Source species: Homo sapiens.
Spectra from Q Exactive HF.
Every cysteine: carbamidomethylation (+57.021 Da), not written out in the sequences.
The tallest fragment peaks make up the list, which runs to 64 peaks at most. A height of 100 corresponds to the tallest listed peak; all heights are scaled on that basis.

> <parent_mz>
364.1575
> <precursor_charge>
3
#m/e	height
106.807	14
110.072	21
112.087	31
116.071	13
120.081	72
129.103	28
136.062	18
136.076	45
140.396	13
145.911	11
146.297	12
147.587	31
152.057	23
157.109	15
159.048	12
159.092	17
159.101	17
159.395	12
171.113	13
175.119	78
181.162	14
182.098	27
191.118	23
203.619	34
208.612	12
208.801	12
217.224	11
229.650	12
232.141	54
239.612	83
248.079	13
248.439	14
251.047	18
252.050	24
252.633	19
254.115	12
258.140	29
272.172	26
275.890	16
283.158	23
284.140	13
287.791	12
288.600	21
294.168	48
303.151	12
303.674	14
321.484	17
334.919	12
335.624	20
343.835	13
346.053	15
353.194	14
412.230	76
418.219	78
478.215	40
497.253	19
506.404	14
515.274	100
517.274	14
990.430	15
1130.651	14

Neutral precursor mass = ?
(m/z − 1.00728) × 3 = 1089.451 Da.

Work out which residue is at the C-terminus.
The residue is arginine (R).

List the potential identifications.
RHS[Phospho]DPWGR
Reliability: 0.99

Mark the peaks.
175.119 is y1; 232.141 is y2; 418.219 is y3; 515.274 is y4; 258.140 is y4²⁺; 294.168 is b2; 147.587 is b2²⁺; 288.600 is b4²⁺; 157.109 is y1-H2O; 182.098 is b3-H3PO4²⁺; 478.215 is b4-H3PO4; 239.612 is b4-H3PO4²⁺; 284.140 is PW internal; 110.072 is imm. H; 112.087 is imm. R-NH3; 159.092 is imm. W

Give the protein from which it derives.
PHD finger protein 3 (PHF3, Q92576), residues 1896 to 1903.